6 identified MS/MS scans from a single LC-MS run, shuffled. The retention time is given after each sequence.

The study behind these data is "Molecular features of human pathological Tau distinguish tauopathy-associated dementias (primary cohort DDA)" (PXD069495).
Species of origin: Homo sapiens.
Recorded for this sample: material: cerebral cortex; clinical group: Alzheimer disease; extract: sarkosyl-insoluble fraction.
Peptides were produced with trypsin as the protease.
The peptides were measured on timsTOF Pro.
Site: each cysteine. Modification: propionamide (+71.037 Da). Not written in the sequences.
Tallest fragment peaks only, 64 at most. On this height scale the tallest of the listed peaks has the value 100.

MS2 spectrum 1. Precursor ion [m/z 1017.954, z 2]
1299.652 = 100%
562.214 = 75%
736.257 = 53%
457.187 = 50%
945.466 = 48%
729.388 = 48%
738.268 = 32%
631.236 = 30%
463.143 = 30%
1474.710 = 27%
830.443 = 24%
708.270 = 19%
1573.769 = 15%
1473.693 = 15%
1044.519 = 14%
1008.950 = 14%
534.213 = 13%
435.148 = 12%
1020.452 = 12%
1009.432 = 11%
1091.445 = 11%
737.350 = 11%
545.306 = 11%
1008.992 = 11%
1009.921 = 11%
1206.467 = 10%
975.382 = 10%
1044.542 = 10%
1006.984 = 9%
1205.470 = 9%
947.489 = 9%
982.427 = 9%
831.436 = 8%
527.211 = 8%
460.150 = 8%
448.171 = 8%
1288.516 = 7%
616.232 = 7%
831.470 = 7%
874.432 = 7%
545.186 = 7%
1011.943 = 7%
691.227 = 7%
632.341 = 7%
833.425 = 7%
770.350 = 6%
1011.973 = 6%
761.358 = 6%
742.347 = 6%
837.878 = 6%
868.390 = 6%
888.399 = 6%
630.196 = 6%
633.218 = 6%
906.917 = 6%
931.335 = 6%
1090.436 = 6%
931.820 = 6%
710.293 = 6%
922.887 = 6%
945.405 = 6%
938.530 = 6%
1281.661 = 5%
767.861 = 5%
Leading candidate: CNCVCPGTVDTPSLQER
Probability correct: 99%
Peaks accounted for: y4 at 545.306; y5 at 632.341; y6 at 729.388; y7 at 830.443; y8 at 945.466; y9 at 1044.542; y12 at 1299.652; y13 at 1473.693; y13 2+ at 737.350; b3 at 463.143; b4 at 562.214; b5 at 736.257; b9 at 1090.436; b10 at 1205.470; y12-H2O at 1281.661; b4-NH3 at 545.186; b11-H2O at 1288.516; a3 at 435.148; a4 at 534.213; parent-H2O 2+ at 1008.950; parent-NH3 2+ at 1009.432; CVC internal at 448.171; b10 13C at 1206.467
RT: 45.7 min

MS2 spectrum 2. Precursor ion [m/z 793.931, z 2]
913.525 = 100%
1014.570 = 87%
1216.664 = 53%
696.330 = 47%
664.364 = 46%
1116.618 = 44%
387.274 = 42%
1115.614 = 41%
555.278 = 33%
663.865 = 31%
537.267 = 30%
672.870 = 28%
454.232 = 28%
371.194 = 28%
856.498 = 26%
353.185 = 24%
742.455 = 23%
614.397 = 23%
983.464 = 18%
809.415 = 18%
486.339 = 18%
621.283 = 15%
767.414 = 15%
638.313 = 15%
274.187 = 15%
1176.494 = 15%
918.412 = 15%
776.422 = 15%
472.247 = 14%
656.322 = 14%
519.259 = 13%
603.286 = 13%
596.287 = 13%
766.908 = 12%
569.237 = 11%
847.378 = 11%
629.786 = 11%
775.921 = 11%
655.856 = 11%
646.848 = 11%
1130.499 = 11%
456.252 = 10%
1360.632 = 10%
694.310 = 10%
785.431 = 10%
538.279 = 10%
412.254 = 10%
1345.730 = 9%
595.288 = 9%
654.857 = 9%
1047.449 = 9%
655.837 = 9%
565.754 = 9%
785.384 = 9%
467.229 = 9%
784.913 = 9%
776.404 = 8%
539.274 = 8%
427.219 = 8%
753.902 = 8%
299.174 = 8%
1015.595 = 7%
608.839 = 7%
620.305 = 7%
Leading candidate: EIQTTTGNQQVLVR
Probability correct: 99%
Peaks accounted for: y2 at 274.187; y3 at 387.274; y4 at 486.339; y5 at 614.397; y6 at 742.455; y7 at 856.498; y8 at 913.525; y9 at 1014.570; y10 at 1115.614; y11 at 1216.664; y11 2+ at 608.839; y12 2+ at 672.870; b3 at 371.194; b4 at 472.247; y12-H2O 2+ at 663.865; y12-NH3 2+ at 664.364; b3-H2O at 353.185; b4-H2O at 454.232; b5-H2O at 555.278; b6-H2O at 656.322; parent-H2O 2+ at 784.913; y10 13C at 1116.618
Likely also present: VVEQM(+15.99)CITQYER (2+, m/z 793.38): y4 at 595.288; y5 at 696.330; y6 at 809.415; y7 at 983.464; y8 at 1130.499
RT: 35.4 min

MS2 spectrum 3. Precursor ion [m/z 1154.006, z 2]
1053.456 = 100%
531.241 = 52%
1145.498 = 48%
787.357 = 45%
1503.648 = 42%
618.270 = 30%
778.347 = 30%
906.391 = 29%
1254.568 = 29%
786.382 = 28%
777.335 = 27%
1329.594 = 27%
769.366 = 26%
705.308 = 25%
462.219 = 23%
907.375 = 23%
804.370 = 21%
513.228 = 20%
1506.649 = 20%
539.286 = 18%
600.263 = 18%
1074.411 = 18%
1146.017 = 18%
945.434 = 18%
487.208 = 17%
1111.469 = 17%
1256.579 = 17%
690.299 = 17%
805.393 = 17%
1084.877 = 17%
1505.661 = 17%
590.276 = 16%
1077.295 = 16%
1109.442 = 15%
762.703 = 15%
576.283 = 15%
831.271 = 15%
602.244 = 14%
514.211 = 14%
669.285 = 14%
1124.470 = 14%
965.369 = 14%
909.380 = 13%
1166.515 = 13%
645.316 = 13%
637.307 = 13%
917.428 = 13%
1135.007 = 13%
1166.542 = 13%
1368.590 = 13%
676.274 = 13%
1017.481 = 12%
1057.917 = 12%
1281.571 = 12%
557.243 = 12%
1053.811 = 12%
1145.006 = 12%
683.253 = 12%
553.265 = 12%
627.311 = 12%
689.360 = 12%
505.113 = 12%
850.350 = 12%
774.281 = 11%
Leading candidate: SESNLSSVCYIFESNNEGEK
Probability correct: 99%
Peaks accounted for: y4 at 462.219; y6 at 690.299; y7 at 777.335; y8 at 906.391; y9 at 1053.456; y10 at 1166.542; y11 at 1329.594; y12 at 1503.648; y16 2+ at 945.434; b5 at 531.241; b6 at 618.270; b7 at 705.308; b8 at 804.370; b11 at 1254.568; b5-H2O at 513.228; b5-NH3 at 514.211; b6-H2O at 600.263; b8-NH3 at 787.357; b10-NH3 at 1124.470; a6 at 590.276; parent-H2O 2+ at 1145.006; parent-NH3 2+ at 1145.498; YIFE internal at 553.265
RT: 68.5 min

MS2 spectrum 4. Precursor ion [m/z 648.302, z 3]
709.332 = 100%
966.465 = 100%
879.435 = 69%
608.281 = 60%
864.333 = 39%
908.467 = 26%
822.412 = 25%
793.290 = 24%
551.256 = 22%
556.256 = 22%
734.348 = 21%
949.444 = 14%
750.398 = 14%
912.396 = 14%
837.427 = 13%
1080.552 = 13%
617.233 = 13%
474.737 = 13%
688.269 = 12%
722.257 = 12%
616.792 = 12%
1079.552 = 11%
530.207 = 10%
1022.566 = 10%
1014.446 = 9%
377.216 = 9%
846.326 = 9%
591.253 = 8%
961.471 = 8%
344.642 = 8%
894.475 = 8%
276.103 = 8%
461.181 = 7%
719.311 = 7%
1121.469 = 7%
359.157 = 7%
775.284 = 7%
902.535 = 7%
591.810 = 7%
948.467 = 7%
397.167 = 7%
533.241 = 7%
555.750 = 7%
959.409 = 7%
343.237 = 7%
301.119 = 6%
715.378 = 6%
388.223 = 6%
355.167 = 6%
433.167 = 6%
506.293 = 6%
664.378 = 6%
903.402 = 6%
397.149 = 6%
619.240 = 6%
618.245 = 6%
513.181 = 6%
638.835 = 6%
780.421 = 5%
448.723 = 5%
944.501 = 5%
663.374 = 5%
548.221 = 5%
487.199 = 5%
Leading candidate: TCQGSCAALSGLTGCTTR
Probability correct: 99%
Peaks accounted for: y3 at 377.216; y4 at 551.256; y5 at 608.281; y6 at 709.332; y6 2+ at 355.167; y7 at 822.412; y8 at 879.435; y9 at 966.465; y10 at 1079.552; b2 at 276.103; b4 at 461.181; b5 at 548.221; b6 at 722.257; b7 at 793.290; b8 at 864.333; b11 at 1121.469; y4-H2O at 533.241; y5-NH3 at 591.253; y9-H2O at 948.467; y9-NH3 at 949.444; y9-H2O 2+ at 474.737; b5-H2O at 530.207; b7-H2O at 775.284; b8-H2O at 846.326; b9-H2O at 959.409; y10 13C at 1080.552
RT: 44.6 min

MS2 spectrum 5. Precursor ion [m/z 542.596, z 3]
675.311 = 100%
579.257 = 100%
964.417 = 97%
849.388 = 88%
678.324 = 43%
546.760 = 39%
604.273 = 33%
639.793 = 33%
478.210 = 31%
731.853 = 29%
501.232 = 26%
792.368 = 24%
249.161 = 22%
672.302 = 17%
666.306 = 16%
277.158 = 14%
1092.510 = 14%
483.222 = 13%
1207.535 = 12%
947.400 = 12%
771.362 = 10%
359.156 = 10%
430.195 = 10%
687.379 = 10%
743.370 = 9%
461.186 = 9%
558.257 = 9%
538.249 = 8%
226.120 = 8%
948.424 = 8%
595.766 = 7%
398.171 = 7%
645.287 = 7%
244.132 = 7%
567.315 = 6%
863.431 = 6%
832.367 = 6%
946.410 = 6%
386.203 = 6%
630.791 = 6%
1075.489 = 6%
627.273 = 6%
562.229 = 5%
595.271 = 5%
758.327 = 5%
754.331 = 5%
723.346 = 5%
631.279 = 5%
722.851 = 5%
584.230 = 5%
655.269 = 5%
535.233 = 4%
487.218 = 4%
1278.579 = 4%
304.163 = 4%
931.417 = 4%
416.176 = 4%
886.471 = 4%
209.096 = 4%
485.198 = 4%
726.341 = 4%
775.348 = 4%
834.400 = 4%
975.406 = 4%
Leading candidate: YLAADKDGNVTCER
Probability correct: 99%
Peaks accounted for: y2 at 304.163; y3 at 478.210; y4 at 579.257; y5 at 678.324; y6 at 792.368; y7 at 849.388; y8 at 964.417; y9 at 1092.510; y9 2+ at 546.760; y10 at 1207.535; y10 2+ at 604.273; y11 at 1278.579; y11 2+ at 639.793; y12 2+ at 675.311; y13 2+ at 731.853; b2 at 277.158; b8 at 834.400; y3-NH3 at 461.186; y4-NH3 at 562.229; y6-NH3 at 775.348; y7-NH3 at 832.367; y8-H2O at 946.410; y8-NH3 at 947.400; y9-NH3 at 1075.489; y9-NH3 2+ at 538.249; y10-H2O 2+ at 595.271; y10-NH3 2+ at 595.766; y11-H2O 2+ at 630.791; y11-NH3 2+ at 631.279; y12-H2O 2+ at 666.306; y13-H2O 2+ at 722.851; y13-NH3 2+ at 723.346; b9-NH3 at 931.417; a2 at 249.161; DKD internal at 359.156; AADK internal at 386.203; DKDG internal at 416.176; ADKD internal at 430.195
RT: 21.7 min

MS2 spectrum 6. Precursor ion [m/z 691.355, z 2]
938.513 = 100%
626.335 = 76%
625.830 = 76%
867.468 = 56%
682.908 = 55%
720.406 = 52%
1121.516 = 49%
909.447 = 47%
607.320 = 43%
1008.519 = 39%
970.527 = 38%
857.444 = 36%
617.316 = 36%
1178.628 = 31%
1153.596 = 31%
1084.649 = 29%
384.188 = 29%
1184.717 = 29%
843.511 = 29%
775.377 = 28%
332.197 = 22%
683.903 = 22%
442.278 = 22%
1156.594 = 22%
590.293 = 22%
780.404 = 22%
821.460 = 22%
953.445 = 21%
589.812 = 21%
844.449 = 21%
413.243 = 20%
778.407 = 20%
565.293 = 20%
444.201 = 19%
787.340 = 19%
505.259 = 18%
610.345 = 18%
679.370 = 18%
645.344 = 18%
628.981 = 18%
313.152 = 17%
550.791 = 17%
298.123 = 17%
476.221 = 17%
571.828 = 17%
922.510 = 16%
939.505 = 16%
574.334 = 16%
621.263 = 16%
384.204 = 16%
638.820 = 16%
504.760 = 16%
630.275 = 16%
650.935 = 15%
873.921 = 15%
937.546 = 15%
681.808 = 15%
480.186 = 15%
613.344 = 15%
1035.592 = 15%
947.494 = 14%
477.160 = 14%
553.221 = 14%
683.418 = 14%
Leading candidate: MPSQAFLQFQGK
Probability correct: 99%
Peaks accounted for: y3 at 332.197; y5 at 607.320; y6 at 720.406; y7 at 867.468; y8 at 938.513; y10 at 1153.596; y11 2+ at 625.830; b7 at 775.377; y5-NH3 at 590.293; y11-NH3 2+ at 617.316; b3-H2O at 298.123; PSQ internal at 313.152; PSQA internal at 384.188; y11 2+ 13C at 626.335
RT: 58.3 min